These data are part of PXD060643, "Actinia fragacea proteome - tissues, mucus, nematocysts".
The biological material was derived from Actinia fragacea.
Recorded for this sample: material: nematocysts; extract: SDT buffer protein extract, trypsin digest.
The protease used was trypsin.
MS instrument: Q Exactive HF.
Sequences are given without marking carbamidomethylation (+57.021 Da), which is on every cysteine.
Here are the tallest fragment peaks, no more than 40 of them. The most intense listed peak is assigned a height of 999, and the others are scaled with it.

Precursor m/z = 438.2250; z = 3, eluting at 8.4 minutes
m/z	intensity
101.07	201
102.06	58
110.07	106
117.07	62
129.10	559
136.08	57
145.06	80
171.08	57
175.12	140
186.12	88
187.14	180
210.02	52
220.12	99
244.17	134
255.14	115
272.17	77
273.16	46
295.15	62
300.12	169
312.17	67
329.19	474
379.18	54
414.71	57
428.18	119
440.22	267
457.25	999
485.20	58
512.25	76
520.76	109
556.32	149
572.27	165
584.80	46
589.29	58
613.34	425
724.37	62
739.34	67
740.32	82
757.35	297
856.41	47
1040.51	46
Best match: SGKP[Oxidation]GEQGVQGPR (70%)
Neutral mass: 1311.653 Da
Assigned peaks: immonium Q 101.07, immonium E 102.06, a2 117.07, b2 145.06, internal-P[Oxidation]G 171.08, y1 175.12, internal-GK 186.12, b3-H2O 255.14, y2 272.17, b3 273.16, internal-P[Oxidation]GE 300.12, y3-NH3 312.17, y3 329.19, b8^2 379.18, internal-P[Oxidation]GEQ 428.18, y4-NH3 440.22, y4 457.25, internal-P[Oxidation]GEQG 485.20, b11-H2O^2 512.25, y10^2 520.76, y5 556.32, b6 572.27, y11^2 584.80, y6 613.34, y7-NH3 724.37, b8-H2O 739.34, b8-NH3 740.32, b8 757.35, b9 856.41, y10 1040.51